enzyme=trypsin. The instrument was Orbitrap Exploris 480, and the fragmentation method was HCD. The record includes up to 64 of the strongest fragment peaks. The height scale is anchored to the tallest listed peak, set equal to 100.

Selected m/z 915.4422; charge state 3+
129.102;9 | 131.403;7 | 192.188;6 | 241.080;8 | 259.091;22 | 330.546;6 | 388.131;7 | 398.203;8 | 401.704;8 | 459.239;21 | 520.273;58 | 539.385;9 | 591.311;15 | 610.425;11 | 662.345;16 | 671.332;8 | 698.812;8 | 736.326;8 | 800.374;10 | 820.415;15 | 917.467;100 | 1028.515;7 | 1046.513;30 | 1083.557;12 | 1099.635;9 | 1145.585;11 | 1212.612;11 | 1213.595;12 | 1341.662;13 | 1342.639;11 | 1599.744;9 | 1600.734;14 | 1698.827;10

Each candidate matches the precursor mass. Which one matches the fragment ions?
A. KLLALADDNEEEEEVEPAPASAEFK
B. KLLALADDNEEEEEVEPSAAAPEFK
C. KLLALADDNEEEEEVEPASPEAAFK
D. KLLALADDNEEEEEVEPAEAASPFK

Final answer: B, KLLALADDNEEEEEVEPSAAAPEFK. In terms of matched b and y ions, the counts are 14 for A, 17 for B, 15 for C and 14 for D.

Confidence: secure
Fragment ions:
- 917.467: y9
- 520.273: y4
- 1046.513: y10
- 259.091: int. EE
- 459.239: y9 2+
- 662.345: y6
- 591.311: y5
- 820.415: y8
- 1600.734: b14 isotope
- 1341.662: b12
- 1083.557: b10
- 1145.585: y11
- 1212.612: b11
- 610.425: b6
- 800.374: b14 2+
- 1698.827: b15
- 1599.744: b14
- 539.385: b5
- 129.102: y1-H2O
- 241.080: int. EE-H2O
- 398.203: int. PSAAA
- 401.704: y8-H2O 2+
- 671.332: b12 2+
- 388.131: int. EEE
- 1028.515: y10-H2O